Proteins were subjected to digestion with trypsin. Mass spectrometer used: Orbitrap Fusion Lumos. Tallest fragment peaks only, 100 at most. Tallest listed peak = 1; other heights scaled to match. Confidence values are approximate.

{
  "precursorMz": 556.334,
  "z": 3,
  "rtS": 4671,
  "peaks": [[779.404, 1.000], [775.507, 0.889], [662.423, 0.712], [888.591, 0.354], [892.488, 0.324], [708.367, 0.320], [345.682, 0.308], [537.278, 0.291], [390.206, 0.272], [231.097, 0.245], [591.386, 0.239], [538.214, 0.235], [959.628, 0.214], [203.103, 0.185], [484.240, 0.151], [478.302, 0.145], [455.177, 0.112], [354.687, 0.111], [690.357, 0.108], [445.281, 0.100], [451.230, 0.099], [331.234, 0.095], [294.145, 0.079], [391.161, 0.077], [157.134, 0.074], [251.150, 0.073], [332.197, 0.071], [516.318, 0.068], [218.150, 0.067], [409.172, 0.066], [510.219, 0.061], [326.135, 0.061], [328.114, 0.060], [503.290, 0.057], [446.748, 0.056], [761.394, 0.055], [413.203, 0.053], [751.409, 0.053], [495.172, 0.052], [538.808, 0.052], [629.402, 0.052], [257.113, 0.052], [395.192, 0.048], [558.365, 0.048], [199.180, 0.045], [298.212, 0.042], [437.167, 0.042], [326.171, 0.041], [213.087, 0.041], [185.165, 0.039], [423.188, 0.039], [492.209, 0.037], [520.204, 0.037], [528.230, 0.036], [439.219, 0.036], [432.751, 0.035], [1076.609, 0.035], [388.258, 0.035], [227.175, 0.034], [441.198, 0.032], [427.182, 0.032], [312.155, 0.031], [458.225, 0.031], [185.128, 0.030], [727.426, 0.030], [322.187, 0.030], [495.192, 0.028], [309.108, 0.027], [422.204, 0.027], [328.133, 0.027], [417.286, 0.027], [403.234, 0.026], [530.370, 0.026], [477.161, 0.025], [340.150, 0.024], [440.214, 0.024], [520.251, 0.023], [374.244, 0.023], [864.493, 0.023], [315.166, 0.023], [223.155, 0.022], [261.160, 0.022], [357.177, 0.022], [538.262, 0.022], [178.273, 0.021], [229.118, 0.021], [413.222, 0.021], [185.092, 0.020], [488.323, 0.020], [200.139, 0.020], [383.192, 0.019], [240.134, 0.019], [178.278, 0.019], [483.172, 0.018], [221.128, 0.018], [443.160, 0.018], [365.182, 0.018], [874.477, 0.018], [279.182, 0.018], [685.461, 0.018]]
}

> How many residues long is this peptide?
It contains 15 residues.

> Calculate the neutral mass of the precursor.
Subtract 1.00728 from the m/z and multiply the result by 3: 1665.980 Da.

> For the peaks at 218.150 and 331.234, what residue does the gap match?
Spacing 113.084 -> leucine or isoleucine (L/I), residue mass 113.084.

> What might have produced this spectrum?
  HLAESK[+42.0106]AILALFLAK: 90%

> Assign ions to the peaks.
779.404 -> b7, 775.507 -> y7, 662.423 -> y6, 888.591 -> y8, 892.488 -> b8, 708.367 -> b6, 345.682 -> b6-H2O++, 390.206 -> b7++, 591.386 -> y5, 959.628 -> y9, 478.302 -> y4, 354.687 -> b6++, 690.357 -> b6-H2O, 445.281 -> internal-LALF, 451.230 -> b4, 331.234 -> y3, 157.134 -> internal-LA-CO, 251.150 -> b2, 332.197 -> internal-ALF, 218.150 -> y2, 503.290 -> b9++, 446.748 -> b8++, 761.394 -> b7-H2O, 751.409 -> a7, 538.808 -> b10++, 199.180 -> internal-IL-CO, 298.212 -> internal-AIL, 1076.609 -> b10, 388.258 -> y7++, 227.175 -> internal-IL, 458.225 -> internal-AESK[+42.0106], 185.128 -> internal-LA, 322.187 -> b3, 520.251 -> b5-H2O, 374.244 -> internal-LFL, 864.493 -> a8, 223.155 -> a2, 261.160 -> internal-LF, 538.262 -> b5, 200.139 -> y2-H2O, 874.477 -> b8-H2O